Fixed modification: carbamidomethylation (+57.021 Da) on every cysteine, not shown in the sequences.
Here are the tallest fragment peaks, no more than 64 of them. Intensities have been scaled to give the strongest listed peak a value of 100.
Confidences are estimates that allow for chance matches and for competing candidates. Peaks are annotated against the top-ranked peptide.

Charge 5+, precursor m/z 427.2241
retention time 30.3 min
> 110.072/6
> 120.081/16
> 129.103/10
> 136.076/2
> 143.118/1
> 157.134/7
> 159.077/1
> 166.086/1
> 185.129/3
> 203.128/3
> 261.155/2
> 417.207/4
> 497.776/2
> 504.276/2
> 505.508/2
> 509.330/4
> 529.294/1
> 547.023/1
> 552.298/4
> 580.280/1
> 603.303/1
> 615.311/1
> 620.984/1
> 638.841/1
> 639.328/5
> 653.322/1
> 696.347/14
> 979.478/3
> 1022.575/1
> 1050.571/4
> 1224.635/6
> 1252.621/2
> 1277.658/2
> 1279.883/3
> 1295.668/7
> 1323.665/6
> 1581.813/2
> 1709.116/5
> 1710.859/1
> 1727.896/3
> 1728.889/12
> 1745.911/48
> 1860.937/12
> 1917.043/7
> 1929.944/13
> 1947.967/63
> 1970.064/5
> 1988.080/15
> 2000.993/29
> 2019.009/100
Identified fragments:
- y_1 +F, 166.086
- y_4 +MRV, 552.298
- y_5 +S, 639.328
- y_6 +G, 696.347
- y_7++ +H, 417.207
- y_14, 1745.911
- y_15 +D, 1860.937
- y_15+++, 620.984
- y_16 +S, 1947.967
- y_17 +A, 2019.009
- b_2 +LA, 185.129
- y_14-H2O, 1727.896
- y_14-NH3, 1728.889
- y_16-H2O, 1929.944
- y_17-H2O, 2000.993
- a_2, 157.134
- internal AS, 159.077
- imm H, 110.072
- imm F, 120.081
Best candidate: LASDKREKIEEHGSMRVF
Conf.: confident
PTMs: none; Monoisotopic mass: 2131.0844 Da; Precursor mass error: -0.1 ppm; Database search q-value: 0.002; Protein match: Major urinary protein 4 (Mup4, P11590); Position in protein: 40-57; Taxon: Mus musculus; Measured neutral mass: 2131.084 Da; Order not fixed by the main ion series: K5-E11, M15-V17

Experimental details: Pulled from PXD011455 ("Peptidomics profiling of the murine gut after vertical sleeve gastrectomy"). Sample species: Mus musculus. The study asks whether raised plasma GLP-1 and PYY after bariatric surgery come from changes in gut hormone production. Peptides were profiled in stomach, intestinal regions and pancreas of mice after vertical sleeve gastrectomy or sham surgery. Sample conditions: extract: 80% acetonitrile supernatant, HLB solid phase extraction, reduced and alkylated peptides. Digestion protocol: none (no protease). Acquisition instrument: Q Exactive.